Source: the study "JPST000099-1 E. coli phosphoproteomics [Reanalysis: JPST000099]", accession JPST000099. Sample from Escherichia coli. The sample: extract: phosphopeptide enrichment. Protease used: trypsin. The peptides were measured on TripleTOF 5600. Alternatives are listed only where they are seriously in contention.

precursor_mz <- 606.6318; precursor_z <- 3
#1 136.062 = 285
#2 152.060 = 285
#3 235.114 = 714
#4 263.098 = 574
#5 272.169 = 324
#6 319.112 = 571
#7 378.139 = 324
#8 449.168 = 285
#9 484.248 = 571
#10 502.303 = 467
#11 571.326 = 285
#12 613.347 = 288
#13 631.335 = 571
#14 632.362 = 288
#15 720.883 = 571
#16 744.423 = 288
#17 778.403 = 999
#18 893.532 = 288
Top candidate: DFDALNILRPDM(ox)EPR
Probability correct: 90%
Next best: nothing close
Modified residues: oxidation on M12
Elemental formula: C78H124N22O26S
Calculated monoisotopic mass: 1816.8778 Da
Precursor mass error: -2.3 ppm
Explained intensity: 42%
Bond coverage: 4 of 14
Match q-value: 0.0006
Protein match: Cysteine--tRNA ligase (cysS, Q8XCT9)
Location: 99-113
Protein's organism: Escherichia coli
Precursor neutral mass: 1816.874 Da
Order taken from the database: D1-F2, L5-E13, P14-R15
Annotation: y2 272.169 | y12++ 720.883 | y13++ 778.403 | b2 263.098 | b4 449.168 | y4-CH4SO 484.248